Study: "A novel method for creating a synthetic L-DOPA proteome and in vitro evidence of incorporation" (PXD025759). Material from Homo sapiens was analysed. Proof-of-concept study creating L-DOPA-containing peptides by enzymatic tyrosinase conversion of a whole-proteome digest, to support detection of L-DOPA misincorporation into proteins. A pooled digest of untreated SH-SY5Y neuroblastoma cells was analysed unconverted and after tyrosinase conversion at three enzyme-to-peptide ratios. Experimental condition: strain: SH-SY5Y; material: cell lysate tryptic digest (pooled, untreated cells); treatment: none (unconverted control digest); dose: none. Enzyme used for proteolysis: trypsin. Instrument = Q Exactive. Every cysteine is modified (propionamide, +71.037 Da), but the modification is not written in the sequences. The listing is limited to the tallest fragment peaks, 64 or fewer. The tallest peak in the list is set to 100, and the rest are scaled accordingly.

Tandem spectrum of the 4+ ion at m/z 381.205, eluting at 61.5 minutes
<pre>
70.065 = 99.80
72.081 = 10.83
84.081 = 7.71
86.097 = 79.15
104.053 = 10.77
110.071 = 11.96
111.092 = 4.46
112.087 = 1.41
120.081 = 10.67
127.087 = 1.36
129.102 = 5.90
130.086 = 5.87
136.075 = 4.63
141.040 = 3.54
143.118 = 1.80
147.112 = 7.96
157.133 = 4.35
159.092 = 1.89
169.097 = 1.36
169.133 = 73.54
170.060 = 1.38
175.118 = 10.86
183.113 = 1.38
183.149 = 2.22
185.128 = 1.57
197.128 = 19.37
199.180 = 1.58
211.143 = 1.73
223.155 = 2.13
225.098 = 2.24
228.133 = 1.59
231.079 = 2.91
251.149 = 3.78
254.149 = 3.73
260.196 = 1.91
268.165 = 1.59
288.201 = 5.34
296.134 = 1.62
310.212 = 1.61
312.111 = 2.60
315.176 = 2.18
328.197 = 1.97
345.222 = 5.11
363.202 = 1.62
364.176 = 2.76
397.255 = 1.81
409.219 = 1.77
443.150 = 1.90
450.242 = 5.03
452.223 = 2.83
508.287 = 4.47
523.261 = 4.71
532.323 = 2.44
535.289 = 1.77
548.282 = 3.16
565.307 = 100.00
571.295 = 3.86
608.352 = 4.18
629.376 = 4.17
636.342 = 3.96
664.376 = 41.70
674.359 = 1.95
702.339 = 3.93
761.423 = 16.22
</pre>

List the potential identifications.
LASHLNLAMCHLK 99%

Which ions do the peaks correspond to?
imm(K-NH3) 84.081, imm(L/I) 86.097, imm(M) 104.053, imm(H) 110.071, y1-H2O 129.102, y1-NH3 130.086, y1 147.112, a2 157.133, b2 185.128, b3-H2O 254.149, y2 260.196, int(ASH) 296.134, y3 397.255, b4 409.219, int(MCH) 443.150, int(SHLN) 452.223, y4 571.295, a6 608.352, b6 636.342, y5 702.339

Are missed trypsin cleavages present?
There are none.

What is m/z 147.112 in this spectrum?
The ion at m/z 147.112 is y1, corresponding to the last residue (K), charge 1+.